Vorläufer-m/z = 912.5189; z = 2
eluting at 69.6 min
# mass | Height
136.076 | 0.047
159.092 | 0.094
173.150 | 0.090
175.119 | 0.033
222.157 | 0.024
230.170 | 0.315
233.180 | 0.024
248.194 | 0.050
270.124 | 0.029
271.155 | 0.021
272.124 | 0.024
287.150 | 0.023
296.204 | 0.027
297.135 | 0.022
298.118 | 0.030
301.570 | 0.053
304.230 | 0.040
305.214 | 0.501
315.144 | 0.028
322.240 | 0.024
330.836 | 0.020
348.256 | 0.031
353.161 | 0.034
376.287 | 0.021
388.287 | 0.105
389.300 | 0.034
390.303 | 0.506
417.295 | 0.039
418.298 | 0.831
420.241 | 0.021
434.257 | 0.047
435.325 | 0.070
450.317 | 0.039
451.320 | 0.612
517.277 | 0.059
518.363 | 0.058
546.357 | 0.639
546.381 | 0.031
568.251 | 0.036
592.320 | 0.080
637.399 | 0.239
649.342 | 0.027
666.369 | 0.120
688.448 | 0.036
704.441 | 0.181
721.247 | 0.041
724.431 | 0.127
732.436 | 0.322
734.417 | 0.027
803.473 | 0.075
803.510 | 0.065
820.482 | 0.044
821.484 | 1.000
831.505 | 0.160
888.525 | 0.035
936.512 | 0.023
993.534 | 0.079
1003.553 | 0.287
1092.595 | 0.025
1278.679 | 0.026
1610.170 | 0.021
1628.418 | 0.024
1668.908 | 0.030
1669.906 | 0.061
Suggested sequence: (tmtpro)-IQWVGDPSWK(tmtpro)
Match confidence: almost certain
Formula: C74[13C]14H132N16[15N]4O21
Intensity explained: 76%
Bond coverage: 9 of 9
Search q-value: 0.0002
Ion assignments: 159.092 immonium W; 272.124 int VGD; 287.150 int QW-CO; 305.214 whole tag; 315.144 int QW; 390.303 a1; 418.298 b1; 451.320 y1; 518.363 a2; 546.357 b2; 637.399 y2; 704.441 a3; 724.431 y3; 732.436 b3; 803.473 y4-H2O; 803.510 a4; 821.484 y4; 831.505 b4; 888.525 b5; 936.512 y5; 993.534 y6; 1003.553 b6; 1092.595 y7; 1278.679 y8

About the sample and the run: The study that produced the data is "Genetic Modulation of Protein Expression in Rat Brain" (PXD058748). Sample origin: Rattus norvegicus. Sample conditions: material: whole brain. Proteins were cut into peptides with trypsin. MS2 spectra: HCD, acquired on Orbitrap Fusion.